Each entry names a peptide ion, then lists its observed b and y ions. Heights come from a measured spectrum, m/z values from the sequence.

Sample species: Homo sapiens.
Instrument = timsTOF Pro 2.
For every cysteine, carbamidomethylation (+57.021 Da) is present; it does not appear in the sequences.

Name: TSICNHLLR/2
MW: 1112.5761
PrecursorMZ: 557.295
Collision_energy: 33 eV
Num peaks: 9
288.203 79 y2
401.287 52 y3
538.346 51 y4
652.389 58 y5
713.304 51 b6
812.420 100 y6
925.504 34 y7
939.472 25 b8
1012.536 36 y8

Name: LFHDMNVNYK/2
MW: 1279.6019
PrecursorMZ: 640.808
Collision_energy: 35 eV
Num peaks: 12
310.176 100 y2
398.219 53 b3
424.219 82 y3
513.246 52 b4
523.287 64 y4
644.286 98 b5
758.329 48 b6
768.371 9 y6
857.397 91 b7
883.398 42 y7
971.440 81 b8
1020.457 57 y8

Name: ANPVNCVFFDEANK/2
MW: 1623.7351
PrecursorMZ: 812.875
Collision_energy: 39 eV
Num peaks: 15
283.140 67 b3
332.193 96 y3
461.235 70 y4
496.251 88 b5
576.262 63 y5
656.282 100 b6
723.331 40 y6
755.350 78 b7
870.399 38 y7
902.419 45 b8
969.468 80 y8
1129.498 39 y9
1243.541 33 y10
1342.610 39 y11
1439.662 57 y12

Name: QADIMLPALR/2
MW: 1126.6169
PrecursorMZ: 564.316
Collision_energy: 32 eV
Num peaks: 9
315.130 50 b3
456.293 63 y4
569.377 23 y5
700.417 100 y6
769.391 24 b7
813.502 39 y7
928.528 95 y8
953.512 28 b9
999.566 26 y9

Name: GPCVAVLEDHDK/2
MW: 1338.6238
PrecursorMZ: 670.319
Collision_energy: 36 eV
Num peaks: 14
262.140 34 y2
315.112 56 b3
399.199 71 y3
414.181 28 b4
485.218 42 b5
514.226 53 y4
584.286 37 b6
643.268 78 y5
697.370 55 b7
756.352 70 y6
855.421 100 y7
926.458 75 y8
1025.526 59 y9
1185.557 50 y10

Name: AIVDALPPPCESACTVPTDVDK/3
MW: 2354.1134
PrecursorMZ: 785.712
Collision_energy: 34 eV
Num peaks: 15
361.208 38 y3
399.224 26 b4
470.261 86 b5
476.235 37 y4
517.745 79 y9++
577.283 39 y5
583.345 27 b6
674.336 36 y6
680.398 38 b7
773.404 43 y7
777.451 50 b8
838.369 30 y15++
874.452 62 y8
886.895 100 y16++
943.437 50 y17++

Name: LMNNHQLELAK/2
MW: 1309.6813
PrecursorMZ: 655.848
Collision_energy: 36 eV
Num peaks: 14
331.234 68 y3
473.218 28 b4
573.361 77 y5
610.277 63 b5
701.419 100 y6
738.335 61 b6
838.478 55 y7
851.419 39 b7
952.521 92 y8
980.462 8 b8
1066.564 60 y9
1093.546 57 b9
1164.583 45 b10
1197.604 45 y10

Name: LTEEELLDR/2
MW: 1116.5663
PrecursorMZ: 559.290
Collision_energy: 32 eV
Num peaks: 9
290.146 43 y2
403.230 73 y3
473.224 35 b4
516.314 100 y4
602.267 60 b5
645.357 22 y5
774.399 35 y6
903.442 48 y7
1004.490 65 y8

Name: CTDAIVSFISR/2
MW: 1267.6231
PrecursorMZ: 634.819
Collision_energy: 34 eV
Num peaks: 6
377.113 89 b3
448.150 100 b4
708.404 64 y6
821.488 68 y7
892.525 54 y8
1007.552 50 y9

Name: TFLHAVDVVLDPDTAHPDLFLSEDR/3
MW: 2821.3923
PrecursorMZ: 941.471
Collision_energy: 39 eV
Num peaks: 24
499.266 82 b4
546.272 53 y9++
570.303 36 b5
614.801 88 y10++
619.305 55 y5
669.372 50 b6
700.844 89 y12++
766.373 29 y6
784.399 67 b7
806.884 67 y14++
864.397 14 y15++
866.439 68 b16++
883.467 44 b8
920.939 71 y16++
970.473 14 y17++
982.536 80 b9
1020.008 62 y18++
1077.521 100 y19++
1091.537 37 y9
1127.055 93 y20++
1162.574 64 y21++
1202.613 8 b22++
1210.647 54 b11
1324.648 56 b24++

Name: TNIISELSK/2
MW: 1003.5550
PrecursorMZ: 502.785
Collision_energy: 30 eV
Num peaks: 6
234.145 100 y2
329.182 63 b3
347.229 56 y3
563.304 81 y5
676.388 44 y6
789.472 84 y7

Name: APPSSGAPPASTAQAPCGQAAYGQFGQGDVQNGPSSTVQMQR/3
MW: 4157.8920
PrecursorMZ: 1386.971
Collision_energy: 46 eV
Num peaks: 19
353.182 64 b4
425.216 47 y7++
440.214 74 b5
497.235 70 b6
562.277 60 y4
568.273 35 b7
802.378 99 y15++
968.453 100 y18++
1033.510 46 y9
1090.531 53 y10
1142.524 88 y21++
1178.043 58 y22++
1204.574 34 y11
1220.591 48 b14
1277.591 58 y24++
1291.628 40 b15
1332.632 78 y12
1434.643 45 y27++
1548.711 24 b17

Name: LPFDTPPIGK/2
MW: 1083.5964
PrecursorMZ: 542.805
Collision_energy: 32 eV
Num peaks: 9
414.271 58 y4
511.324 94 y5
574.287 66 b5
612.372 100 y6
671.340 22 b6
727.398 88 y7
768.393 54 b7
874.467 62 y8
881.477 49 b8

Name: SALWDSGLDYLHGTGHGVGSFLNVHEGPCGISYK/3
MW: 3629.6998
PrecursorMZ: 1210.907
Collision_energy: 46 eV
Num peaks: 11
397.208 82 y3
458.240 58 b4
824.397 79 y7
881.419 35 y8
933.942 50 b18++
1058.007 100 y20++
1147.520 43 y10
1205.572 46 y23++
1242.601 6 b24++
1311.130 59 b25++
1358.638 16 b12